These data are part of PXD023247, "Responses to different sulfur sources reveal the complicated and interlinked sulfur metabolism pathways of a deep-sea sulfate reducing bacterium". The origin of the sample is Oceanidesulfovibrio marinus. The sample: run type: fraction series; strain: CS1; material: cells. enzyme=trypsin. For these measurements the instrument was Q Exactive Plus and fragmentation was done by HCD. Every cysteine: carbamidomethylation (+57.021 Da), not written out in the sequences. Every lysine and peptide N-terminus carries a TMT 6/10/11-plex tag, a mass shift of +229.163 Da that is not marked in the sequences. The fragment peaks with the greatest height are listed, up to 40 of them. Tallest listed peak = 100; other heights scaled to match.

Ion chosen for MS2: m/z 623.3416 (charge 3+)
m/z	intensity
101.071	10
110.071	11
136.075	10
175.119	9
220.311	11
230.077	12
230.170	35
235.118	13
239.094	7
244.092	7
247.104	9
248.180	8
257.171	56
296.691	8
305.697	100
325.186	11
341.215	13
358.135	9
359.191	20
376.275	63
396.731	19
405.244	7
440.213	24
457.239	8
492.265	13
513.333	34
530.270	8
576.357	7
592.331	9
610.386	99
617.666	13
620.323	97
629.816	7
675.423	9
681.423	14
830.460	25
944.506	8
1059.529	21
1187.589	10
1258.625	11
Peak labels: 376.275 y1, 513.333 y2, 257.171 y2^2, 610.386 y3, 305.697 y3^2, 681.423 y4, 341.215 y4^2, 405.244 y5^2, 492.265 b2, 620.323 b4, 830.460 b6, 944.506 b7, 1059.529 b8, 1187.589 b9, 1258.625 b10, 396.731 y5-17^2, 592.331 a4, 617.666 prec-17^3, 230.077 internal ND, 235.118 internal PH, 244.092 internal DQ, 325.186 internal PIN, 358.135 internal NDQ, 440.213 internal PIND, 101.071 immonium Q, 110.071 immonium H, 230.170 whole tag
What it could be:
* FN[Deamidated]GAPINDQAPHK (prob. 98%)
Modifications: deamidation on N2 | Elemental formula: C78[13C]8H132N20[15N]2O24 | Bond coverage: 9 of 12 | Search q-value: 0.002 | Protein match: ABC transporter ATP-binding protein (livG, A0A6P1ZK91) | Position in protein: 64-76 | Neutral mass: 1867.003 Da